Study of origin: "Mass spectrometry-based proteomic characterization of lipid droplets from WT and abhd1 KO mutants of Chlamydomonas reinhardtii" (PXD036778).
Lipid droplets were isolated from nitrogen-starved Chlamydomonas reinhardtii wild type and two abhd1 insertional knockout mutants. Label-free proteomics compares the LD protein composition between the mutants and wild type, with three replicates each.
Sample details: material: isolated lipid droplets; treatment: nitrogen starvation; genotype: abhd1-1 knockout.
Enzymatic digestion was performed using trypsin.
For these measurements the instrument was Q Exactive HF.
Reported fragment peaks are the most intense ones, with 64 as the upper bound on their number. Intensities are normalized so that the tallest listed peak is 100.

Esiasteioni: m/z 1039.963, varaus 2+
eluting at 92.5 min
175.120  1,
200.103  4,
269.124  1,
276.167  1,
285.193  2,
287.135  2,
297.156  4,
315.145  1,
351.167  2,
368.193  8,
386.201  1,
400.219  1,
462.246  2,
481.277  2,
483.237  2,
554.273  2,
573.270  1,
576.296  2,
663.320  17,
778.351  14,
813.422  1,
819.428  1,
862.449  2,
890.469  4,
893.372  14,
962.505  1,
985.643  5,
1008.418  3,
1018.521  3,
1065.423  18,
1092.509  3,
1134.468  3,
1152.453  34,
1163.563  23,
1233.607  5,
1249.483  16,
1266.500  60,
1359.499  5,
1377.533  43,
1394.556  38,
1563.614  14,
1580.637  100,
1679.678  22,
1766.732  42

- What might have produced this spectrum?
  1. GAAISVWQNSGDDDSNWTR [99%]

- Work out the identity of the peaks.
  1580.637 y(13)+
1266.500 y(11)+
1377.533 y(12)-NH3+
1766.732 y(15)+
1394.556 y(12)+
1152.453 y(10)+
1065.423 y(9)+
663.320 y(5)+
1249.483 y(11)-NH3+
893.372 y(7)+
1563.614 y(13)-NH3+
778.351 y(6)+
200.103 b(3)+
462.246 y(3)+
481.277 b(6)-H2O+
315.145 int. WQ
400.219 b(5)+
175.120 y(1)+
813.422 b(8)+
276.167 y(2)+

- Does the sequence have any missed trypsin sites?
  No.

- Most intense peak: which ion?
  The ion y(13)+ gives the peak at m/z 1580.637; it corresponds to the last 13 residues (WQNSGDDDSNWTR), charge 1+.